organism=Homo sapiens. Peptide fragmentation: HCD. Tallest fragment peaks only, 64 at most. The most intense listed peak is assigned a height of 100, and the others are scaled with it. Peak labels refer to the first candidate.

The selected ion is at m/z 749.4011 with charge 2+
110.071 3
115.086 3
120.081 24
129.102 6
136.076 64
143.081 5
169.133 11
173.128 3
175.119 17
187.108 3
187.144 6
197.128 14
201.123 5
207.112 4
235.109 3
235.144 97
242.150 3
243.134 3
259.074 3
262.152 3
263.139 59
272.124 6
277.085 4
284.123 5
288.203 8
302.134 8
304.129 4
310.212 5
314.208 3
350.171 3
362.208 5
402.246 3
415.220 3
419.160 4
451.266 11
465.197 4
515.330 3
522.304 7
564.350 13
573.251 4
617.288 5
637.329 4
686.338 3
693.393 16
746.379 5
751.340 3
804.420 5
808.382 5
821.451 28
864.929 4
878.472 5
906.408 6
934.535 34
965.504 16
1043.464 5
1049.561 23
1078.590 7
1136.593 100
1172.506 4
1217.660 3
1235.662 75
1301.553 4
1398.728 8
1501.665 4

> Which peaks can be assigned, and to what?
175.119 is y1 | 288.203 is y2 | 451.266 is y3 | 564.350 is y4 | 693.393 is y5 | 821.451 is y6 | 934.535 is y7 | 1049.561 is y8 | 1136.593 is y9 | 1235.662 is y10 | 1398.728 is y11 | 263.139 is b2 | 362.208 is b3 | 804.420 is y6-NH3 | 1217.660 is y10-H2O | 235.144 is a2 | 187.108 is internal-VS | 242.150 is internal-IQ | 243.134 is internal-EL | 284.123 is internal-VSD-H2O | 302.134 is internal-VSD | 350.171 is internal-YVS | 415.220 is internal-VSDI | 465.197 is internal-YVSD | 136.076 is imm Y

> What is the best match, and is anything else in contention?
- VYVSDIQELYIR (prob. 99%)

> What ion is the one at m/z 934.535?
The annotation at m/z 934.535 is y7, which stands for the last 7 residues (IQELYIR), charge 1+.

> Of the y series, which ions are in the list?
y1, y2, y3, y4, y5, y6, y7, y8, y9, y10 and y11.